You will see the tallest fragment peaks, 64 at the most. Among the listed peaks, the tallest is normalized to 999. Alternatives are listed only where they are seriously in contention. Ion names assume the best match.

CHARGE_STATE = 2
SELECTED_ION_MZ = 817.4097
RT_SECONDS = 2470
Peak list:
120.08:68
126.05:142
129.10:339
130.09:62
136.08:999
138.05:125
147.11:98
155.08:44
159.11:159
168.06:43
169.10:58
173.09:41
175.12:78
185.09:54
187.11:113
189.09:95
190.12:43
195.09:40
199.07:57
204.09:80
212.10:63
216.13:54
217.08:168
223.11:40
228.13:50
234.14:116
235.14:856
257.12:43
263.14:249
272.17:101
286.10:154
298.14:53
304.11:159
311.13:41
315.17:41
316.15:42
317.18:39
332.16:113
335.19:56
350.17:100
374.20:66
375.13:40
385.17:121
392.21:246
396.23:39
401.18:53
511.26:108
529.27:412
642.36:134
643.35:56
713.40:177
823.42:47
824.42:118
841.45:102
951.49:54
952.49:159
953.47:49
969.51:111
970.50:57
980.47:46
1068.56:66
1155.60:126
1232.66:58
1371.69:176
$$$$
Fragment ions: 147.11 y1, 234.14 y2, 335.19 y3, 392.21 y4, 529.27 y5, 642.36 y6, 713.40 y7, 841.45 y8, 969.51 y9, 1155.60 y11, 1371.69 y13, 263.14 b2, 350.17 b3, 129.10 y1-H2O, 130.09 y1-NH3, 216.13 y2-H2O, 317.18 y3-H2O, 374.20 y4-H2O, 511.26 y5-H2O, 824.42 y8-NH3, 951.49 y9-H2O, 952.49 y9-NH3, 332.16 b3-H2O, 235.14 a2, 159.11 internal-VS-CO, 169.10 internal-VS-H2O, 187.11 internal-VS, 189.09 internal-TS, 195.09 internal-HG, 199.07 internal-SE-H2O, 217.08 internal-SE, 228.13 internal-VQ, 257.12 internal-QQ, 286.10 internal-SES-H2O, 298.14 internal-VSE-H2O, 304.11 internal-SES, 315.17 internal-SVQ, 316.15 internal-VSE, 136.08 Y immonium
Top hit: YVSESVQQALHGTSK - 0.99
PTMs: none
Molecular formula: C70H112N20O25
Precursor error: -3.6 ppm
Cleavages seen: 12 of 14
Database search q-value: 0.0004
Protein: Glucose-repressible gene protein (ALT_7230, A0AAN5YLY5)
Position in protein: 10-24
Precursor neutral mass: 1632.805 Da
Stretches of unproven order: Y1-V2, S5-V6

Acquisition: The proteins underwent trypsin digestion. Instrument = Q Exactive HF.